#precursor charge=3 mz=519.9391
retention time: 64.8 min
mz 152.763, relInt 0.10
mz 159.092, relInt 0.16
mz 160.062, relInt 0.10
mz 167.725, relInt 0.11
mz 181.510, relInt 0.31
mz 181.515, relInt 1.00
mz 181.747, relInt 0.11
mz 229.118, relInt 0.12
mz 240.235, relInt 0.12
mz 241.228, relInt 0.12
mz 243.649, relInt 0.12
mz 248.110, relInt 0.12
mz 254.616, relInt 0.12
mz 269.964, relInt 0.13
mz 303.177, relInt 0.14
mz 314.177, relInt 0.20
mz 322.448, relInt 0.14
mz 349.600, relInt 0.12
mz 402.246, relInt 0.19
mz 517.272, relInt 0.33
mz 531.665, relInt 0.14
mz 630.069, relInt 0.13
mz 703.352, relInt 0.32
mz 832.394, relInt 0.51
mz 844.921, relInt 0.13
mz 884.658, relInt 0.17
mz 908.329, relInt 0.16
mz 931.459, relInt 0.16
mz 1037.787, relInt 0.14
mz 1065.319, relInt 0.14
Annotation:
y2 +QR: 303.177
y3 +V: 402.246
y4 +D: 517.272
y5 +W: 703.352
y6 +E: 832.394
y7 +V: 931.459
Imm-W: 159.092
Proposed sequence: AAGLNSLVEWDVQR (confidence 90%)
Modified residues: none; Elemental formula: C68H108N20O22; Theoretical neutral mass: 1556.7947 Da; Share of listed intensity explained: 31%; Cleavages seen: 6 of 13; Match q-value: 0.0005; Protein: Uncharacterized protein (CHLRE_06g298350v5, A8IP37); Position in protein: 245-258; Species: Chlamydomonas reinhardtii; Residues whose order the peaks leave open: A1-L7, Q13-R14

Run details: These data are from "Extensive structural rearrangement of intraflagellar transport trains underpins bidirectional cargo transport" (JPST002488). Species of origin: Chlamydomonas reinhardtii. Recorded for this sample: strain: CC-4422 (dhc1b-3, mt+); genotype: dhc1b-3 temperature-sensitive dynein-2 heavy chain mutant; material: cilia; treatment: 34 °C for 10 hours, in situ DSSO cross-linking; medium: Tris-acetate-phosphate (TAP); extract: DSSO cross-linked peptides, size exclusion chromatography fraction; fraction: SEC B12. Peptides were produced with trypsin as the protease. Instrument = Orbitrap Eclipse.